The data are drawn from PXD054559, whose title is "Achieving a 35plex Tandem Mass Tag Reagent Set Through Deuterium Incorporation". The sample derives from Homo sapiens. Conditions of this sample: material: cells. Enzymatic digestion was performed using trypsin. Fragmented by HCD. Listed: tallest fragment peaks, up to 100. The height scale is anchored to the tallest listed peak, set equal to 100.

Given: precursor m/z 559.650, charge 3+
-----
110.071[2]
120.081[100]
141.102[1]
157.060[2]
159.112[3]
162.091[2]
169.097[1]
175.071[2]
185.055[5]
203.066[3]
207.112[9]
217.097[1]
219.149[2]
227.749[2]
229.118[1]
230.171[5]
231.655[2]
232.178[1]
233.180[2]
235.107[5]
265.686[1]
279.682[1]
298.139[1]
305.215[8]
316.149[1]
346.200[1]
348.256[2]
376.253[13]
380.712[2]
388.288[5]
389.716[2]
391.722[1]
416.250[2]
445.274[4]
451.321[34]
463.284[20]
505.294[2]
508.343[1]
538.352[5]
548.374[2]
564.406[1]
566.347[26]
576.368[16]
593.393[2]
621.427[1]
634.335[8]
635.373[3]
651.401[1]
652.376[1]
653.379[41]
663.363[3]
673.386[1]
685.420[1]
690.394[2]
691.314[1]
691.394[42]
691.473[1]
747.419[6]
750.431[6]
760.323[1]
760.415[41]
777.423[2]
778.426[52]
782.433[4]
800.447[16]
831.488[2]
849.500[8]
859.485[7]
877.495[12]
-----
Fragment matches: 451.321 y1 +K(+304.21) | 566.347 y2 +D | 653.379 y3 +S | 800.447 y4 +F | 376.253 b1 +(+304.21)-A | 463.284 b2 +S | 576.368 b3 +L | 691.394 b4 +D | 778.426 b5 +S | 877.495 b6 +V | 635.373 y3-H2O | 782.433 y4-H2O | 391.722 y4-H2O++ | 445.274 b2-H2O | 673.386 b4-H2O | 760.415 b5-H2O | 859.485 b6-H2O | 348.256 a1 | 548.374 a3 | 750.431 a5 | 849.500 a6 | 175.071 int. DS-CO | 185.055 int. DS-H2O | 203.066 int. DS | 207.112 int. FS-CO | 217.097 int. FS-H2O | 229.118 int. LD | 235.107 int. FS | 298.139 int. SLD-H2O | 316.149 int. SLD | 120.081 imm F | 305.215 intact tag
Leading candidate: (+304.21)-ASLDSVFSDK(+304.21)
Posterior probability: 0.99
Chemical formula: C62[13C]14H123N13[15N]4O24
Monoisotopic mass: 1675.9278 Da
Organism: Homo sapiens
Observed mass: 1675.928 Da
Residues whose order the peaks leave open: none